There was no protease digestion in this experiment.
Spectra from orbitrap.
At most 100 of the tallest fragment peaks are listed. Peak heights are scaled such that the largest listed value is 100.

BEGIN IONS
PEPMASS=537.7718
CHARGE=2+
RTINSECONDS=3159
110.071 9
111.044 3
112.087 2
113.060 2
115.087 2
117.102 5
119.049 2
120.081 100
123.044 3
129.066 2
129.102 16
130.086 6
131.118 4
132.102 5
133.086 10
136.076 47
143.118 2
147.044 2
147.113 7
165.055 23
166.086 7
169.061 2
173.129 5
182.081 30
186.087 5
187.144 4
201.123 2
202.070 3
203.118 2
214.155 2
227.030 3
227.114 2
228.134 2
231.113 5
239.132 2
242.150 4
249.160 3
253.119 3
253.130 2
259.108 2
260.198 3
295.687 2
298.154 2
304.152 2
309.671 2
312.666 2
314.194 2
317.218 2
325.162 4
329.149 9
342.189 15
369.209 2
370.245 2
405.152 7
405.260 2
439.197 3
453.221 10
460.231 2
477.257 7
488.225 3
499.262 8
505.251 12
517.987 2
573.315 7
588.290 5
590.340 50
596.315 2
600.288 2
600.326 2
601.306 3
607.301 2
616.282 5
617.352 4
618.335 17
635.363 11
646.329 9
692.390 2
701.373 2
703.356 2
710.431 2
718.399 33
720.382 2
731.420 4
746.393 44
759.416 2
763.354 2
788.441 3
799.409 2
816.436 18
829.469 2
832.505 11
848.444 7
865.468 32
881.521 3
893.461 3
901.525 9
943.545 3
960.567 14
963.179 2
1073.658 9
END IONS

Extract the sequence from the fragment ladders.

The uncharged mass of the precursor at m/z 537.7718 (2+) is 1073.529 Da.

Stepping through the b ions from the N-terminus, beginning from a proton (1.007):
b2 186.087: +185.080 = possibly A + N, or G + Q
b3 342.189: +156.102 = R
b4 505.251: +163.062 = Y
b5 618.335: +113.084 = L/I
b6 746.393: +128.058 = Q
b7 893.461: +147.068 = F
(MH+ - H2O) less the final b ion: 163.06 = Y

Combined: [gap 185.080]RYLQFY. These steps give only the mass of each gap. Read L as L or I.

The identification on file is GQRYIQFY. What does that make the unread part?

- GQ: calculated 185.080, observed 185.080
Peptide mass: 1073.529 Da (calculated).

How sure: 99%
Annotation:
120.08: imm F
590.34: a5
136.08: imm Y
746.39: b6
718.40: a6
865.47: a7
182.08: y1
618.34: b5
342.19: b3
505.25: b4
329.15: y2
477.26: a4
186.09: b2
325.16: b3-NH3
488.23: b4-NH3
893.46: b7
601.31: b5-NH3
439.20: y3-H2O
112.09: imm R-NH3
309.67: b5++
314.19: a3
169.06: b2-NH3
600.33: b5-H2O
253.13: b4++
Probably co-isolated: RVQDFLGLK (2+, m/z 538.32): y1 147.11, y2 260.20, y3 317.22, b4 499.26, b5 646.33, b6 759.42, b7 816.44